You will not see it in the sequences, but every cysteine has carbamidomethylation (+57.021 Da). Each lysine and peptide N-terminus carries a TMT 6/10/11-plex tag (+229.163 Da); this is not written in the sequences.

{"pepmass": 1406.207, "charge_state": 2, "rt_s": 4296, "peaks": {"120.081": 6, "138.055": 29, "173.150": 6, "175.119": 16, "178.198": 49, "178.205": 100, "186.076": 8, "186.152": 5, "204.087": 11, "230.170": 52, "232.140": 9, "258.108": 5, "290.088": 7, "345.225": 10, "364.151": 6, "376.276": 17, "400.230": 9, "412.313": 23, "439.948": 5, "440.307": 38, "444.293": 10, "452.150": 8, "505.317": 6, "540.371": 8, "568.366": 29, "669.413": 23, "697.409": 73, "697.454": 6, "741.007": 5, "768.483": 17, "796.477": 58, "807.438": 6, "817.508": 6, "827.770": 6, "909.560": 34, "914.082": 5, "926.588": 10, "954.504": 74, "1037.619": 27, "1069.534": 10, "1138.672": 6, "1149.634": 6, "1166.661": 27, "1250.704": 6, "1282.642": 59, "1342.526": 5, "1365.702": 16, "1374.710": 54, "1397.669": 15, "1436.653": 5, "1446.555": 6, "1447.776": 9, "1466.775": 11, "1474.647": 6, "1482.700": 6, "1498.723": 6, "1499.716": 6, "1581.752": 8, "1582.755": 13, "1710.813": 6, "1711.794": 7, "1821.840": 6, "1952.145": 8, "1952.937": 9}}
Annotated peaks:
y1 +R 175.12
y2 +G 232.14
y3 +I 345.23
y4 +V 444.29
y7 +SFE 807.44
y8 +F 954.50
y9 +D 1069.53
y12 +GGV 1282.64
y13 +D 1397.67
y14 +T 1498.72
b2 +PI 440.31
b3 +Q 568.37
b4 +E 697.41
b5 +V 796.48
b6 +L 909.56
b7 +Q 1037.62
b8 +E 1166.66
y15-CH4SO 1581.75
b8-NH3 1149.63
a2 412.31
a3 540.37
a4 669.41
a5 768.48
a8 1138.67
internal QE 258.11
internal SFE 364.15
imm(F) 120.08
intact tag 230.17
y14 iso1 1499.72
y15-CH4SO iso1 1582.76
Possible peptides:
1. PIQEVLQEM[+15.9949]TDGGVDFSFEVIGR - 0.99
Mods: oxidation on M9 | Theoretical neutral mass: 2810.4000 Da | Intensity explained: 60% | Cleavages seen: 17 of 22 | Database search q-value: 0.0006 | Protein: Alcohol dehydrogenase 1 (Adh1, P00329) | Organism: Mus musculus | Neutral mass: 2810.399 Da

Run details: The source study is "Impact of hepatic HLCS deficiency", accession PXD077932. Derived from Mus musculus. Digestion of the proteins employed trypsin. Fragment spectra were generated by HCD and measured on Orbitrap Fusion Lumos.